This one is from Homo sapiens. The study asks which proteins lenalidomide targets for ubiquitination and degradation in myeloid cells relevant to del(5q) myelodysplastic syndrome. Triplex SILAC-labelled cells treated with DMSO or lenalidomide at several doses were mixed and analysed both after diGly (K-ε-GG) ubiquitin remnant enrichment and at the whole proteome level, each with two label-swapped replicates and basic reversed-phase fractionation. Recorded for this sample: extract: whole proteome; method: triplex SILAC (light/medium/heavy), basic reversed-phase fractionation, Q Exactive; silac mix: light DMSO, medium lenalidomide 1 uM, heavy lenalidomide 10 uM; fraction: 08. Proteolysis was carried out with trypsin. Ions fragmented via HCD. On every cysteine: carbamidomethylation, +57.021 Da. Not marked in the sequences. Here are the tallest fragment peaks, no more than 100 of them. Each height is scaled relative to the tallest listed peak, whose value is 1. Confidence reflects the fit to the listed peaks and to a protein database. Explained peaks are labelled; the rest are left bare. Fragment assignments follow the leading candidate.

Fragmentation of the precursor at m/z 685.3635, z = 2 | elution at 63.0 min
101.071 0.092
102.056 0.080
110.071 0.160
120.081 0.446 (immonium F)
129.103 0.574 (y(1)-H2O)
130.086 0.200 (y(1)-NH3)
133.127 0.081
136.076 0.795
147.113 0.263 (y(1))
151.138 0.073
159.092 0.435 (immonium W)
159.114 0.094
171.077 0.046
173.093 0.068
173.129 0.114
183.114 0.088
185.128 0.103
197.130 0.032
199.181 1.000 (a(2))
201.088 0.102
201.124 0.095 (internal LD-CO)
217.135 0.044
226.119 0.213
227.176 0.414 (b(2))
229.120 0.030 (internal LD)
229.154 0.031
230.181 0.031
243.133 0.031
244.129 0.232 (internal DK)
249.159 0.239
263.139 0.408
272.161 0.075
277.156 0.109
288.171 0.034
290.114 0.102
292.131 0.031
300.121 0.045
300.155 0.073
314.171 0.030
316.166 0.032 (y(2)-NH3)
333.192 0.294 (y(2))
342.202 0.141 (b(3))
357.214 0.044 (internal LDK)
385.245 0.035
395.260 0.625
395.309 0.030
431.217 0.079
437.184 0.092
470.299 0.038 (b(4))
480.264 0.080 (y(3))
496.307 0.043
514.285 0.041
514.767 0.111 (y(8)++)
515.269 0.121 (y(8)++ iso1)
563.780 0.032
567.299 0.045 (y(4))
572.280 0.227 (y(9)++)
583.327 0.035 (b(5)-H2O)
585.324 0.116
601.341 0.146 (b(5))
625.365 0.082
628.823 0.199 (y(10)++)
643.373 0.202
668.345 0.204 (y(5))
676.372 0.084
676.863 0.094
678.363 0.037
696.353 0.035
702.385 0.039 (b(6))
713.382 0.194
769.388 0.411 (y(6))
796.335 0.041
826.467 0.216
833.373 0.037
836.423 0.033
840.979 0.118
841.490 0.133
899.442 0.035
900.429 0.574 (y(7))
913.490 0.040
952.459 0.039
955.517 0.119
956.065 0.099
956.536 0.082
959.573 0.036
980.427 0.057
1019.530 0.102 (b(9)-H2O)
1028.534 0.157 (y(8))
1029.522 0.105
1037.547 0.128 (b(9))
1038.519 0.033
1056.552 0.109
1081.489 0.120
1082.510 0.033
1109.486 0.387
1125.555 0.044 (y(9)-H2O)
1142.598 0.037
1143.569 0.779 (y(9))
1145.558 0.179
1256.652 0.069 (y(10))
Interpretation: LLDKMTTSFWK
Match confidence: very strong, 99%
Alternatives: none
PTMs: none; Elemental formula: C64H100N14O17S; Monoisotopic mass: 1368.7112 Da; Source protein: Large ribosomal subunit protein bL35m (MRPL35, Q9NZE8); Protein positions: 157-167; Species: Homo sapiens; Precursor neutral mass: 1368.712 Da; Residues whose order the peaks leave open: none